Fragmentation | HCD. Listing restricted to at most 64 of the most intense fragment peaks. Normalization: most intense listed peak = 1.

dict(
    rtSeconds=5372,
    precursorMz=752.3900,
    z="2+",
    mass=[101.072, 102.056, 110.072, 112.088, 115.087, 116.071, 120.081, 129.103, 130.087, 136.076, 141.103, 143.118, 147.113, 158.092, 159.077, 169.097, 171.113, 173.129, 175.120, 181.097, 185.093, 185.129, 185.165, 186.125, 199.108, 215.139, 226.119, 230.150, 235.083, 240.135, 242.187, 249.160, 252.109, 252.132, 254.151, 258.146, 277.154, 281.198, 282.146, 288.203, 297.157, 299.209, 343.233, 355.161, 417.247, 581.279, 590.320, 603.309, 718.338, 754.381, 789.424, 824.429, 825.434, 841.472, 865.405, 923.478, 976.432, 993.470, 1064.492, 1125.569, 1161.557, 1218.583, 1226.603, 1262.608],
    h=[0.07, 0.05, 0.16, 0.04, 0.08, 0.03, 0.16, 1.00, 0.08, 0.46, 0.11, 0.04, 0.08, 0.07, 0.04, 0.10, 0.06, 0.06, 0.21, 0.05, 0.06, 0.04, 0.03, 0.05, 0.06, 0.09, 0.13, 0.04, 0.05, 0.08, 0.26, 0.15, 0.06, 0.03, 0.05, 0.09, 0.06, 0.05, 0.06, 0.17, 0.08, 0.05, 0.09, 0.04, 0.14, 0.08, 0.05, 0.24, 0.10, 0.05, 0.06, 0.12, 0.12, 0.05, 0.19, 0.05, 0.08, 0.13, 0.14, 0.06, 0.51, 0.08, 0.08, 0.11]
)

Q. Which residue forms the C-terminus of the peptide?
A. Arginine, written R.

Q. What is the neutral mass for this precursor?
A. A neutral mass of 1502.765 Da follows from (m/z − 1.00728) × 2.

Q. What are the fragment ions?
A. 175.120 [y1 +R], 288.203 [y2 +L], 417.247 [y3 +E], 603.309 [y5 +AD], 718.338 [y6 +D], 865.405 [y7 +F], 993.470 [y8 +Q], 1064.492 [y9 +A], 1161.557 [y10 +P], 581.279 [y10++], 1262.608 [y11 +T], 242.187 [b2 +LK], 343.233 [b3 +T], 158.092 [y1-NH3], 976.432 [y8-NH3], 297.157 [internal-PAQ], 101.072 [immonium Q], 102.056 [immonium E], 112.088 [immonium R-NH3], 120.081 [immonium F]

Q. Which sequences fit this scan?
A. LKTPAQFDADELR
Confidence: strong

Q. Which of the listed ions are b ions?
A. b2 and b3.

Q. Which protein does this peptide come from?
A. Annexin A1 (ANXA1, P04083), residues 112 to 124.